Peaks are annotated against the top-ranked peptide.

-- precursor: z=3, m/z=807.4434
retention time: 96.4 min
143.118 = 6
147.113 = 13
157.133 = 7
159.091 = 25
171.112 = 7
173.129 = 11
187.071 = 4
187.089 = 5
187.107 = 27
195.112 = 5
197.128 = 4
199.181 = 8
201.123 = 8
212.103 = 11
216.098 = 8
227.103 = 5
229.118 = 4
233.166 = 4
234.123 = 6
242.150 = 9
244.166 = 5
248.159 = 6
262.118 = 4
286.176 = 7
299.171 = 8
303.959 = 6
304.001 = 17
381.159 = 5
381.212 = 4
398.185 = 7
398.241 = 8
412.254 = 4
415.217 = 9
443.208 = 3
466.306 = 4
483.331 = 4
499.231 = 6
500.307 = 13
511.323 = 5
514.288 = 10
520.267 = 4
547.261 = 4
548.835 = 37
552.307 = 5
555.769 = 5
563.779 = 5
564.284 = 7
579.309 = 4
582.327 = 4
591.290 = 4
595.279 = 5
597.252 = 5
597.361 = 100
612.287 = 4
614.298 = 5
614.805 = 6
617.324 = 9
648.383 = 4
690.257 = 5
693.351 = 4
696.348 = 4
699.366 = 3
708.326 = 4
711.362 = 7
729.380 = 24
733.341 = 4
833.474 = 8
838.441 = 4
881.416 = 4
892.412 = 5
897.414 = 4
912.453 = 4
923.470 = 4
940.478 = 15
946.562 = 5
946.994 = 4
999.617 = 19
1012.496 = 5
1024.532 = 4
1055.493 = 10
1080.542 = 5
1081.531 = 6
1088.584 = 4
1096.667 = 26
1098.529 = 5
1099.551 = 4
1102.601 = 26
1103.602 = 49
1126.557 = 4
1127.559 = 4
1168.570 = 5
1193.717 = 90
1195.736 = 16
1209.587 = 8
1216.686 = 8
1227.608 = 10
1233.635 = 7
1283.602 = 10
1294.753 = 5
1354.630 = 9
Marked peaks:
147.113: y1 +K
248.159: y2 +T
999.617: y9
500.307: y9++
1096.667: y10 +P
548.835: y10++
1193.717: y11 +P
597.361: y11++
1294.753: y12 +T
286.176: b2 +VK(cm)
415.217: b3 +E
514.288: b4 +V
729.380: b6 +SQ
940.478: b8 +PN
1126.557: b9 +W
563.779: b9++
1227.608: b10 +T
614.298: b10++
711.362: b12++ +PP
398.185: b3-NH3
1209.587: b10-H2O
173.129: int VT-CO
187.107: int VS
195.112: int PP
201.123: int VT
212.103: int PN
216.098: int SQ
227.103: int PE
229.118: int EV
499.231: int PNWT
159.091: Imm-W
564.284: b9++ M+1
614.805: b10++ M+1
1127.559: b9 M+1
Top hit: VK(cm)EVSQPNWTPPPEVTLVLTK
Match confidence: 75%
Observed mass: 2419.308 Da

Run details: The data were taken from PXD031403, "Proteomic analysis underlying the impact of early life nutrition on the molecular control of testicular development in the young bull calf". The sample was taken from Bos taurus. Protease: trypsin. Recorded with HCD fragmentation (instrument: Q Exactive).